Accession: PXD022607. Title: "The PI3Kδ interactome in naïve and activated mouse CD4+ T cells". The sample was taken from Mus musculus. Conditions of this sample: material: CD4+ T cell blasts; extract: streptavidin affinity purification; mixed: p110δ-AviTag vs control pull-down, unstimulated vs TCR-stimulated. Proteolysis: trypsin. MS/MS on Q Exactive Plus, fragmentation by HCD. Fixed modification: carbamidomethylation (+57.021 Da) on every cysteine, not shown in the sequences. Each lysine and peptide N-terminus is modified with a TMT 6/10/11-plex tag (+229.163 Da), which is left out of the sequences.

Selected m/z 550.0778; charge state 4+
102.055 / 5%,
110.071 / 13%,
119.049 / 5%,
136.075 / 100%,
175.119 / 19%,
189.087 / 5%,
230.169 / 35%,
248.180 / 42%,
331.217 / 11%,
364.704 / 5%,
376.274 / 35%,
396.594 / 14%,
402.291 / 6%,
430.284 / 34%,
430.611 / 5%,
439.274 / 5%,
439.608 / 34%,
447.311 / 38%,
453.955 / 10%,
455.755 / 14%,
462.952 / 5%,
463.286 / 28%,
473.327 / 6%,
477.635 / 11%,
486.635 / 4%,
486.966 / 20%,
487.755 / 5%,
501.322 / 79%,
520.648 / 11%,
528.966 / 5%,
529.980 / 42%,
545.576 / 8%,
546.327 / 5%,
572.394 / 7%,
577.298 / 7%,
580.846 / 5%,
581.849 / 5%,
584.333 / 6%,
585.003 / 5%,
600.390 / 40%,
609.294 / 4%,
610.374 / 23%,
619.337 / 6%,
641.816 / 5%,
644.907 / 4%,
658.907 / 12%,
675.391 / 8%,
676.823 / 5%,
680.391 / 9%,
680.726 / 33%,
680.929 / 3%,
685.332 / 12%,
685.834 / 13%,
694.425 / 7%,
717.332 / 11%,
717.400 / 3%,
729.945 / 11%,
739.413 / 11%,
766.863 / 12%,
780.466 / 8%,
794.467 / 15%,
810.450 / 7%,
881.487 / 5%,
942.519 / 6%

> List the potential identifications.
KNKEEAAEYAK (0.99)

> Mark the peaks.
- imm(Y), 136.08
- b8³⁺, 529.98
- y2, 447.31
- intact tag, 230.17
- y1, 376.27
- b5³⁺, 439.61
- y2-NH3, 430.28
- b6³⁺, 463.29
- y3, 610.37
- b7³⁺, 486.97
- b8²⁺, 794.47
- b4³⁺, 396.59
- b5²⁺, 658.91
- y4, 739.41
- b7²⁺, 729.95
- precursor-H2O⁴⁺, 545.58
- b6²⁺, 694.43
- y5, 810.45
- b9³⁺, 584.33
- imm(E), 102.06
- y6, 881.49

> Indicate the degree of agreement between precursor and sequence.
Error -4.8 ppm vs. calculated m/z 550.0804.

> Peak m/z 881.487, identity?
m/z 881.487 is y6: the last 6 residues (AAEYAK), charge 1+.

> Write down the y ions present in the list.
y1, y2, y3, y4, y5 and y6.